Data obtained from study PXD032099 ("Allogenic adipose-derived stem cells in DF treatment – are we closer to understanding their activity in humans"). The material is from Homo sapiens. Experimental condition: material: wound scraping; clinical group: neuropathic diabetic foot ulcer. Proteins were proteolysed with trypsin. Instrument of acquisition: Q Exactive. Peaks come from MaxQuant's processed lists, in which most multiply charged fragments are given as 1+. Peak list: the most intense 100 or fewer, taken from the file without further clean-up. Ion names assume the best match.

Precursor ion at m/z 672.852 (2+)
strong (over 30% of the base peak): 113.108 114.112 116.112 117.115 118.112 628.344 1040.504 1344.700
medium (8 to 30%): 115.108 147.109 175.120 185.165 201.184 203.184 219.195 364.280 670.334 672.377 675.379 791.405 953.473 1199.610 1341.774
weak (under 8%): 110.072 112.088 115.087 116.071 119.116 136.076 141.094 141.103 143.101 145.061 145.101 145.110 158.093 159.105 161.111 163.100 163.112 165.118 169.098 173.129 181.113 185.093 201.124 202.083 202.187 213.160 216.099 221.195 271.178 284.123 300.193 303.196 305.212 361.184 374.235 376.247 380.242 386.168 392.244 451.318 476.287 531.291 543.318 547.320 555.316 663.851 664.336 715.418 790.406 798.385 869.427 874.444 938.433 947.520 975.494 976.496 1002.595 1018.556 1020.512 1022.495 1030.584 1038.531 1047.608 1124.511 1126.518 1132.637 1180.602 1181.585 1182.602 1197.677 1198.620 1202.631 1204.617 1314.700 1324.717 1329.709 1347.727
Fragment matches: 112.088 is immonium R-NH3 | 113.108 is tag reporter | 114.112 is tag reporter | 115.108 is tag reporter | 116.112 is tag reporter | 117.115 is tag reporter | 118.112 is tag reporter | 119.116 is tag reporter | 136.076 is immonium Y | 158.093 is y1-NH3 | 175.120 is y1 | 271.178 is y2-NH3 | 305.212 is whole tag | 392.244 is b1 | 476.287 is y4 | 547.320 is y5 | 555.316 is b2 | 663.851 is parent-H2O²⁺ | 664.336 is parent-NH3²⁺ | 670.334 is b3 | 675.379 is y6 | 790.406 is y7 | 798.385 is b4 | 869.427 is b5 | 953.473 is y8 | 1040.504 is b7-NH3 | 1344.700 is parent
Proposed sequence: (+304.21)-SYDQATSLR
Probability: 99%
Mods: an iTRAQ 8-plex tag on the N-terminus
Molecular formula: C50[13C]7H93N16[15N]O20
Theoretical neutral mass: 1343.6988 Da
Backbone bonds with an ion: 6 of 8
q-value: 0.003
Protein match: Carbonic anhydrase 2 (CA2, P00918)
Protein positions: 50-58
Organism: Homo sapiens
Observed mass: 1343.689 Da